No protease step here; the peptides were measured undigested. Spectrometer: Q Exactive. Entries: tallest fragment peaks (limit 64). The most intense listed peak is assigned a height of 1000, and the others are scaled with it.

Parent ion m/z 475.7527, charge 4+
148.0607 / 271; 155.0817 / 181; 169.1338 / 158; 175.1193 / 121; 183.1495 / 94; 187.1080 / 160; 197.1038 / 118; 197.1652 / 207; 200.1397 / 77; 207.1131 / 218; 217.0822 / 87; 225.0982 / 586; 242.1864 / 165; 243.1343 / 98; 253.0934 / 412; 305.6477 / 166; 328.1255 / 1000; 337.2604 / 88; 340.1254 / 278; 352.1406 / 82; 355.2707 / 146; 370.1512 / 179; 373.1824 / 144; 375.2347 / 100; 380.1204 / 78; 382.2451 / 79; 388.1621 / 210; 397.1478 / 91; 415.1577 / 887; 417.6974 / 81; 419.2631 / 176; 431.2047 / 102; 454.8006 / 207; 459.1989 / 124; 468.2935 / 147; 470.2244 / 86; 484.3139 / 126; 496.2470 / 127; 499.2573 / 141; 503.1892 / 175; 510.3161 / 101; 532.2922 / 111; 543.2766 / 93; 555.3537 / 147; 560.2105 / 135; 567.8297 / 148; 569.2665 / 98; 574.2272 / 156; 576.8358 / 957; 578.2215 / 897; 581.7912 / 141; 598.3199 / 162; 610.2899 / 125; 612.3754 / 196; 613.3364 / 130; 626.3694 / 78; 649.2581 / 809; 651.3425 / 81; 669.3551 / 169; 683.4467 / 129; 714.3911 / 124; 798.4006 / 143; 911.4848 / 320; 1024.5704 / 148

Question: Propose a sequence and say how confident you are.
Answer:
  KLLEAKGPVTDVAYSHDG (high)

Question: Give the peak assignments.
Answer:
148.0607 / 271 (?); 155.0817 / 181 (internal-GP); 169.1338 / 158 (b3-H2O++); 175.1193 / 121 (?); 183.1495 / 94 (?); 187.1080 / 160 (?); 197.1038 / 118 (internal-SH-CO); 197.1652 / 207 (?); 200.1397 / 77 (internal-AK); 207.1131 / 218 (?); 217.0822 / 87 (internal-TD); 225.0982 / 586 (internal-SH); 242.1864 / 165 (b2+); 243.1343 / 98 (internal-LE); 253.0934 / 412 (internal-HD); 305.6477 / 166 (?); 328.1255 / 1000 (y3+); 337.2604 / 88 (b3-H2O+); 340.1254 / 278 (internal-SHD); 352.1406 / 82 (?); 355.2707 / 146 (b3+); 370.1512 / 179 (internal-YSH-H2O); 373.1824 / 144 (?); 375.2347 / 100 (?); 380.1204 / 78 (?); 382.2451 / 79 (internal-KGPV); 388.1621 / 210 (internal-YSH); 397.1478 / 91 (y4-H2O+); 415.1577 / 887 (y4+); 417.6974 / 81 (?); 419.2631 / 176 (b8++); 431.2047 / 102 (?); 454.8006 / 207 (?); 459.1989 / 124 (internal-AYSH); 468.2935 / 147 (?); 470.2244 / 86 (?); 484.3139 / 126 (b4+); 496.2470 / 127 (?); 499.2573 / 141 (?); 503.1892 / 175 (internal-YSHD); 510.3161 / 101 (b10-H2O++); 532.2922 / 111 (?); 543.2766 / 93 (?); 555.3537 / 147 (b5+); 560.2105 / 135 (y5-H2O+); 567.8297 / 148 (b11-H2O++); 569.2665 / 98 (?); 574.2272 / 156 (?); 576.8358 / 957 (b11++); 578.2215 / 897 (y5+); 581.7912 / 141 (?); 598.3199 / 162 (?); 610.2899 / 125 (?); 612.3754 / 196 (?); 613.3364 / 130 (?); 626.3694 / 78 (b12++); 649.2581 / 809 (y6+); 651.3425 / 81 (?); 669.3551 / 169 (?); 683.4467 / 129 (b6+); 714.3911 / 124 (?); 798.4006 / 143 (?); 911.4848 / 320 (?); 1024.5704 / 148 (?)

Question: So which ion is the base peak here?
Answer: Peak at m/z 328.1255, assigned y3+: the last 3 residues (HDG), charge 1+.

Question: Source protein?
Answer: WD repeat-containing protein 1 (Wdr1, O88342, Mus musculus), residues 484 to 501.

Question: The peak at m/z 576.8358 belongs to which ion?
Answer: What appears at m/z 576.8358 is b11++, namely the first 11 residues (KLLEAKGPVTD), charge 2+.